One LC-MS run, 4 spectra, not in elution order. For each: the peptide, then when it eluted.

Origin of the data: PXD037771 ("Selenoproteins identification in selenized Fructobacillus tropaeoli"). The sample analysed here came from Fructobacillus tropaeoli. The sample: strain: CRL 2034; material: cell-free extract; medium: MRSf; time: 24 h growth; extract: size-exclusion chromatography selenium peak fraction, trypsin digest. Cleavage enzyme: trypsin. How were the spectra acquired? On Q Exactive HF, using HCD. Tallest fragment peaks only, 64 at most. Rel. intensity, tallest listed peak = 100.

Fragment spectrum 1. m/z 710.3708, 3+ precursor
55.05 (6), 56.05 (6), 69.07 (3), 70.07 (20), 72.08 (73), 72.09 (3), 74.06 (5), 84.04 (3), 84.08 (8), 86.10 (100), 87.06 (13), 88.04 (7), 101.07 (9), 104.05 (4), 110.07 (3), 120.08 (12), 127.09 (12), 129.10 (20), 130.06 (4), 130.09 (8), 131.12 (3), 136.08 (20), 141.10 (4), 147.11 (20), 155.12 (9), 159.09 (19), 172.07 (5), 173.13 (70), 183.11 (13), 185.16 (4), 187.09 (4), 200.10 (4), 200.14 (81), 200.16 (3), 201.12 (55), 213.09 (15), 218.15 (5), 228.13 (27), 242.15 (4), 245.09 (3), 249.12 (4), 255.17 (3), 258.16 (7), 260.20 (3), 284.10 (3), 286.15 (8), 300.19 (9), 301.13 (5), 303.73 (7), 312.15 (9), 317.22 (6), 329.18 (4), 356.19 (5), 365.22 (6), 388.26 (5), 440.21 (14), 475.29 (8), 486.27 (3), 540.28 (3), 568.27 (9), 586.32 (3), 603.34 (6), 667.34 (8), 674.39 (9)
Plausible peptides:
1) NLPDVQGAVINGNYAQSAGLK (secure, 99%)
Identified fragments:
55.05 6 unknown
56.05 6 unknown
69.07 3 unknown
70.07 20 imm. P
72.08 73 imm. V
72.09 3 unknown
74.06 5 y1(2+)
84.04 3 imm. Q-NH3
84.08 8 imm. K-NH3
86.10 100 imm. L/I
87.06 13 a1
88.04 7 imm. D
101.07 9 imm. Q
104.05 4 unknown
110.07 3 unknown
120.08 12 unknown
127.09 12 unknown
129.10 20 y1-H2O
130.06 4 unknown
130.09 8 y1-NH3
131.12 3 unknown
136.08 20 imm. Y
141.10 4 unknown
147.11 20 y1
155.12 9 unknown
159.09 19 unknown
172.07 5 int. NG
173.13 70 unknown
183.11 13 unknown
185.16 4 unknown
187.09 4 unknown
200.10 4 int. AQ
200.14 81 a2
200.16 3 unknown
201.12 55 unknown
213.09 15 int. PD
218.15 5 unknown
228.13 27 b2
242.15 4 int. AGL
245.09 3 unknown
249.12 4 unknown
255.17 3 unknown
258.16 7 unknown
260.20 3 y2
284.10 3 unknown
286.15 8 unknown
300.19 9 y3-NH3
301.13 5 unknown
303.73 7 unknown
312.15 9 int. PDV
317.22 6 y3
329.18 4 y7-NH3(2+)
356.19 5 int. VQGA
365.22 6 unknown
388.26 5 y4
440.21 14 b4
475.29 8 y5
486.27 3 unknown
540.28 3 unknown
568.27 9 int. PDVQGA
586.32 3 y6-NH3
603.34 6 y6
667.34 8 b6
674.39 9 y7
Eluted at 51.7 min

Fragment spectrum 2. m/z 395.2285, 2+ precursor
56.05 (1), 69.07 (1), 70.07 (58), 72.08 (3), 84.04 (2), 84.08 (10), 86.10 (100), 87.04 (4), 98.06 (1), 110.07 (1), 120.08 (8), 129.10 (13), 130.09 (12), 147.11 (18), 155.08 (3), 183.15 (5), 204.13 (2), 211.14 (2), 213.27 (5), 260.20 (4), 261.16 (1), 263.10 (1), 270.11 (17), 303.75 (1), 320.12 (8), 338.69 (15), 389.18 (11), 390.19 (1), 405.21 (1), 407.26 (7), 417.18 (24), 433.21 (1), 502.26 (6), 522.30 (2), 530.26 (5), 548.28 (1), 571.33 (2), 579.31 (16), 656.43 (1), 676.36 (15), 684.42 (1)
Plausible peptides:
1) LPGDFIK (secure, 99%)
Identified fragments:
56.05 1 unknown
69.07 1 unknown
70.07 58 imm. P
72.08 3 unknown
84.04 2 unknown
84.08 10 imm. K-NH3
86.10 100 imm. L/I
87.04 4 unknown
98.06 1 unknown
110.07 1 unknown
120.08 8 imm. F
129.10 13 y1-H2O
130.09 12 y1-NH3
147.11 18 y1
155.08 3 int. PG
183.15 5 a2
204.13 2 unknown
211.14 2 b2
213.27 5 unknown
260.20 4 y2
261.16 1 int. FI
263.10 1 int. DF
270.11 17 int. PGD
303.75 1 unknown
320.12 8 int. GDF
338.69 15 y6(2+)
389.18 11 unknown
390.19 1 unknown
405.21 1 unknown
407.26 7 y3
417.18 24 int. PGDF
433.21 1 int. GDFI
502.26 6 a5
522.30 2 y4
530.26 5 b5
548.28 1 unknown
571.33 2 unknown
579.31 16 y5
656.43 1 unknown
676.36 15 y6
684.42 1 unknown
Eluted at 44.0 min

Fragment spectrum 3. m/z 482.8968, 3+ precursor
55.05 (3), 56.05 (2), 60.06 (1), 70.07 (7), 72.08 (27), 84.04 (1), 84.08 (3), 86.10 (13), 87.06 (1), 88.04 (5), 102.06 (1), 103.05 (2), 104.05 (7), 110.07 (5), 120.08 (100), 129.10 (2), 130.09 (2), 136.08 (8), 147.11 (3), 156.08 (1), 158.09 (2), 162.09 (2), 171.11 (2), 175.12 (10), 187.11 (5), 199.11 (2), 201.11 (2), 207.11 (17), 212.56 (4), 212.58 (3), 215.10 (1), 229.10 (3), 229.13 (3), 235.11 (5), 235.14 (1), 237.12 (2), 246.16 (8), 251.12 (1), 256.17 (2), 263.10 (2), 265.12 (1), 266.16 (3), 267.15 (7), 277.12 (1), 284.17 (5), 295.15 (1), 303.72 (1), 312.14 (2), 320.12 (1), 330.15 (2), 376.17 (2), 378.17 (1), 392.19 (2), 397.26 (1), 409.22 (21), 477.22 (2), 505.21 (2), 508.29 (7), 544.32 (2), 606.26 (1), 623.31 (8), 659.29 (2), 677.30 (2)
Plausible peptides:
1) TPMFEAFDVYAR (secure, 99%)
Identified fragments:
55.05 3 unknown
56.05 2 unknown
60.06 1 unknown
70.07 7 imm. P
72.08 27 imm. V
84.04 1 imm. E-H2O
84.08 3 unknown
86.10 13 unknown
87.06 1 unknown
88.04 5 imm. D
102.06 1 imm. E
103.05 2 unknown
104.05 7 imm. M
110.07 5 unknown
120.08 100 imm. F
129.10 2 unknown
130.09 2 unknown
136.08 8 imm. Y
147.11 3 unknown
156.08 1 unknown
158.09 2 y1-NH3
162.09 2 unknown
171.11 2 a2
175.12 10 y1
187.11 5 int. DV-CO
199.11 2 b2
201.11 2 int. PM-CO
207.11 17 int. YA-CO
212.56 4 unknown
212.58 3 unknown
215.10 1 int. DV
229.10 3 int. PM
229.13 3 y2-NH3
235.11 5 int. YA
235.14 1 unknown
237.12 2 unknown
246.16 8 y2
251.12 1 unknown
256.17 2 unknown
263.10 2 int. FD
265.12 1 unknown
266.16 3 unknown
267.15 7 unknown
277.12 1 int. FE
284.17 5 unknown
295.15 1 unknown
303.72 1 unknown
312.14 2 b3-H2O
320.12 1 unknown
330.15 2 b3
376.17 2 int. PMF
378.17 1 int. DVY
392.19 2 y3-NH3
397.26 1 unknown
409.22 21 y3
477.22 2 b4
505.21 2 int. PMFE
508.29 7 y4
544.32 2 unknown
606.26 1 b5
623.31 8 y5
659.29 2 b6-H2O
677.30 2 b6
Eluted at 60.9 min

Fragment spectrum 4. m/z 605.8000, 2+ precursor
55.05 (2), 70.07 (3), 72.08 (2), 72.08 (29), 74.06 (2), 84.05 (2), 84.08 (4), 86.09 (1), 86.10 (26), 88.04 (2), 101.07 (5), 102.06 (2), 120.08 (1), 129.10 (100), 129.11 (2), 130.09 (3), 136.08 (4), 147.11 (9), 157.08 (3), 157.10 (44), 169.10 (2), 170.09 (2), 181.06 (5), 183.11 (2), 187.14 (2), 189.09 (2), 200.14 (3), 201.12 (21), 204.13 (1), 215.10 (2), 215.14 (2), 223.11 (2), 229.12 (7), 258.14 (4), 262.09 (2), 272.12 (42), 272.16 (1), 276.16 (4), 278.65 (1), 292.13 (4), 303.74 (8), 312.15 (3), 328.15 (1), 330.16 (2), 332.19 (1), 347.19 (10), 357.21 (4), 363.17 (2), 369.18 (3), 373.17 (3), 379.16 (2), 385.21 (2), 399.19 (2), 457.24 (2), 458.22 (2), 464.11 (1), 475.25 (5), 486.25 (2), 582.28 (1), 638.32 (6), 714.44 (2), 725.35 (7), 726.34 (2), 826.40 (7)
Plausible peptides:
1) GVDLTSYQAEK (secure, 99%)
Identified fragments:
55.05 2 unknown
70.07 3 unknown
72.08 2 unknown
72.08 29 imm. V
74.06 2 imm. T
84.05 2 imm. E-H2O
84.08 4 imm. K-NH3
86.09 1 unknown
86.10 26 imm. L/I
88.04 2 imm. D
101.07 5 imm. Q
102.06 2 imm. E
120.08 1 unknown
129.10 100 a2
129.11 2 unknown
130.09 3 y1-NH3
136.08 4 imm. Y
147.11 9 y1
157.08 3 unknown
157.10 44 b2
169.10 2 unknown
170.09 2 unknown
181.06 5 unknown
183.11 2 unknown
187.14 2 int. LT-CO
189.09 2 int. TS
200.14 3 unknown
201.12 21 int. DL-CO
204.13 1 unknown
215.10 2 int. VD
215.14 2 int. LT
223.11 2 unknown
229.12 7 int. DL
258.14 4 y2-H2O
262.09 2 unknown
272.12 42 b3
272.16 1 unknown
276.16 4 y2
278.65 1 unknown
292.13 4 int. YQ
303.74 8 unknown
312.15 3 unknown
328.15 1 unknown
330.16 2 y3-NH3
332.19 1 unknown
347.19 10 y3
357.21 4 a4
363.17 2 int. YQA
369.18 3 unknown
373.17 3 unknown
379.16 2 int. SYQ
385.21 2 b4
399.19 2 unknown
457.24 2 y4-H2O
458.22 2 y4-NH3
464.11 1 unknown
475.25 5 y4
486.25 2 b5
582.28 1 unknown
638.32 6 y5
714.44 2 unknown
725.35 7 y6
726.34 2 unknown
826.40 7 y7
Eluted at 36.5 min